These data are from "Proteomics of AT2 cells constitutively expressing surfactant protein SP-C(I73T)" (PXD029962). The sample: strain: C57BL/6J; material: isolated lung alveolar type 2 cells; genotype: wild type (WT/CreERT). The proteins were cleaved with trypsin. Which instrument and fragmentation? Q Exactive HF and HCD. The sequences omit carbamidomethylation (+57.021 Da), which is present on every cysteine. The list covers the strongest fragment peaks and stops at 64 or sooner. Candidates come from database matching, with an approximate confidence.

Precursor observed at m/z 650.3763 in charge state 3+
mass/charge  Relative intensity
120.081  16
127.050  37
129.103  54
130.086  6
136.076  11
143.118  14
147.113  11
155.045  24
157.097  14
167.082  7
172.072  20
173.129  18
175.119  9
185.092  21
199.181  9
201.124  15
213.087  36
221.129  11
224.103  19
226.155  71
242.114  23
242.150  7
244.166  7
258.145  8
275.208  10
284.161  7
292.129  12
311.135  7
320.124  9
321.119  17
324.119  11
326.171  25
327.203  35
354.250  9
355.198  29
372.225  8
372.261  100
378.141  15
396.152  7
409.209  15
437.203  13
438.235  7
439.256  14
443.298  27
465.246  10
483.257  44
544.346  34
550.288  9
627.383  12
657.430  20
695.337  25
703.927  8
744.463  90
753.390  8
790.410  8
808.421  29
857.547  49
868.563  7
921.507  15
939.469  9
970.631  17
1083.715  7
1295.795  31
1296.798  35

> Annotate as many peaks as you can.
147.11 → y1
275.21 → y2
372.26 → y3
443.30 → y4
544.35 → y5
657.43 → y6
744.46 → y7
857.55 → y8
970.63 → y9
1083.72 → y10
1295.80 → y12
172.07 → b2
129.10 → y1-H2O
130.09 → y1-NH3
354.25 → y3-H2O
155.05 → b2-NH3
396.15 → b5-NH3
224.10 → int(PSG-H2O)
242.11 → int(PSG)
258.15 → int(SGI)
326.17 → int(PDL)
355.20 → int(PSGI)
439.26 → int(PDLL)
483.26 → int(PSGIQ)
1296.80 → y12 isotope

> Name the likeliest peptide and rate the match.
GNPSGIQPDLLISLTAPKK
Reliability: 0.99

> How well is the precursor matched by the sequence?
Against the calculated m/z of 650.3737, the error is +4.0 ppm.

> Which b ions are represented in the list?
b2.

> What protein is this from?
NAD(P)H-hydrate epimerase (Naxe, Q8K4Z3), residues 222 to 240.

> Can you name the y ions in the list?
y1, y2, y3, y4, y5, y6, y7, y8, y9, y10 and y12.